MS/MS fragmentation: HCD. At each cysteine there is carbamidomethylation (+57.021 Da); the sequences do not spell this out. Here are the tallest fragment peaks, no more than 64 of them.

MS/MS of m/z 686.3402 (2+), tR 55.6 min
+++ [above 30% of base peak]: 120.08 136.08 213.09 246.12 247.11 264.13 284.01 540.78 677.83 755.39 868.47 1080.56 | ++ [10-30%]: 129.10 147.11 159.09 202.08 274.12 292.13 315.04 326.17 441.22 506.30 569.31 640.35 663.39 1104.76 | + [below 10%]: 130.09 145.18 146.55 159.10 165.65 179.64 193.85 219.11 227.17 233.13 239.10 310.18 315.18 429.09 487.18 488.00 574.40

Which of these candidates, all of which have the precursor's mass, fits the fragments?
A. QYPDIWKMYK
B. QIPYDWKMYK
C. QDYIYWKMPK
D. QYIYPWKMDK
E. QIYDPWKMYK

QYPDIWKMYK, labeled A. Matches among the b and y ions: 9 for A, 5 for B, 1 for C, 4 for D and 5 for E.

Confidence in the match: secure
Peaks accounted for: 129.10: y1-H2O; 130.09: y1-NH3; 136.08: Imm-Y; 147.11: y1; 159.09: Imm-W; 213.09: int(PD); 264.13: a2; 274.12: b2-H2O; 292.13: b2; 310.18: y2; 315.18: int(WK); 326.17: int(PDI); 441.22: y3; 487.18: b4-NH3; 540.78: y8^2; 569.31: y4; 640.35: int(PDIWK); 677.83: prec-NH3^2; 755.39: y5; 868.47: y6; 1080.56: y8